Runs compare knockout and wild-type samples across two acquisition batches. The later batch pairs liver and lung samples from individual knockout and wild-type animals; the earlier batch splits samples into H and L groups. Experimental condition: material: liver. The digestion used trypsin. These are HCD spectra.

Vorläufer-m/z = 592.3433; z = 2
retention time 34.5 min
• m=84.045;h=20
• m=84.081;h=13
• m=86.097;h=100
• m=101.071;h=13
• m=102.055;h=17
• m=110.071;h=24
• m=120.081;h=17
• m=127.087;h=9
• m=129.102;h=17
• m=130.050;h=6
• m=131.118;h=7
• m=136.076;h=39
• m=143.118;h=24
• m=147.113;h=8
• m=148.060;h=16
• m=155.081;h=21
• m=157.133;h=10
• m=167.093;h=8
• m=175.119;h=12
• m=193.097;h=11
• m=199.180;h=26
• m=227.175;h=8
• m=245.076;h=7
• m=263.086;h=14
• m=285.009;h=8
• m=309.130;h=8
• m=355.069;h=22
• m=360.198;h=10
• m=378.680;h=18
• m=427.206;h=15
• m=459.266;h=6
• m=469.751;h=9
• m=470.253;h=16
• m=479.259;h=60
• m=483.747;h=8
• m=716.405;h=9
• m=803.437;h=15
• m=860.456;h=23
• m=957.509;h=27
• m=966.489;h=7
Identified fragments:
| m/z | ion |
|---|---|
| 84.045 | immonium Q-NH3 |
| 86.097 | immonium L/I |
| 101.071 | immonium Q |
| 127.087 | internal PG-CO |
| 155.081 | internal PG |
| 175.119 | y(1) |
| 199.180 | a(2) |
| 227.175 | b(2) |
| 360.198 | y(3) |
| 459.266 | y(4) |
| 470.253 | y(10)-H2O(2+) |
| 479.259 | y(10)(2+) |
| 716.405 | y(7) |
| 803.437 | y(8) |
| 860.456 | y(9) |
| 957.509 | y(10) |
Sequence: ILPGSGSLVGQR [99%]
Modified residues: none | Monoisotopic mass: 1182.6721 Da | Error: -0.0 ppm | Matched intensity: 53% | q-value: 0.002